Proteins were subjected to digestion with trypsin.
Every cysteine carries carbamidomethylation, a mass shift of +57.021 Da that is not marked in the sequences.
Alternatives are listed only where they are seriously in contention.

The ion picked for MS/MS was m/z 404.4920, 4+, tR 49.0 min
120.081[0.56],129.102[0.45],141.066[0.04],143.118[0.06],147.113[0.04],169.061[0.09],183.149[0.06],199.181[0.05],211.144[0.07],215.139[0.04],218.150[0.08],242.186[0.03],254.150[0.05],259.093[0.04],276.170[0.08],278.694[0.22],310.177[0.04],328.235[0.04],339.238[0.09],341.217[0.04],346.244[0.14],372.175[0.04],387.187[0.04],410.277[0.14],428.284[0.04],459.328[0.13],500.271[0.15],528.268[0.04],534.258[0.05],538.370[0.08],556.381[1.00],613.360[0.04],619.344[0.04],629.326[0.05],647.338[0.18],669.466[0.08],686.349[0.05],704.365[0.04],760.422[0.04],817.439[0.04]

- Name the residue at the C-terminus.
  Lysine [K].

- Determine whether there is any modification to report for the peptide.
  No.

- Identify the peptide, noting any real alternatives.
    EGLFKEEILPLKAK | near certain, 99%

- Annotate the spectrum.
  120.081 (F immonium) | 129.102 (y(1)-18) | 147.113 (y(1)) | 169.061 (b(2)-18) | 183.149 (int. LP-28) | 211.144 (int. LP) | 218.150 (y(2)) | 242.186 (int. LK) | 259.093 (int. EE) | 276.170 (int. FK) | 278.694 (y(5)^2) | 328.235 (y(3)-18) | 339.238 (int. PLK) | 346.244 (y(3)) | 372.175 (int. EEI) | 387.187 (int. KEE) | 410.277 (int. PLKA) | 459.328 (y(4)) | 500.271 (int. KEEI) | 534.258 (int. FKEE) | 556.381 (y(5)) | 669.466 (y(6)) | 686.349 (b(6)-18) | 704.365 (b(6))

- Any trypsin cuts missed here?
  Total missed: 2 (after K5 and K12).

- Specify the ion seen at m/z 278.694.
  It is y(5)^2 at m/z 278.694: the last 5 residues (PLKAK), charge 2+.

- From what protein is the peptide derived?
  acetyl-CoA C-acyltransferase (SMACR_03432, A0A8S8ZM99), residues 213 to 226.

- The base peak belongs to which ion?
  The ion observed at m/z 556.381 is y(5). It represents the last 5 residues (PLKAK), charge 1+.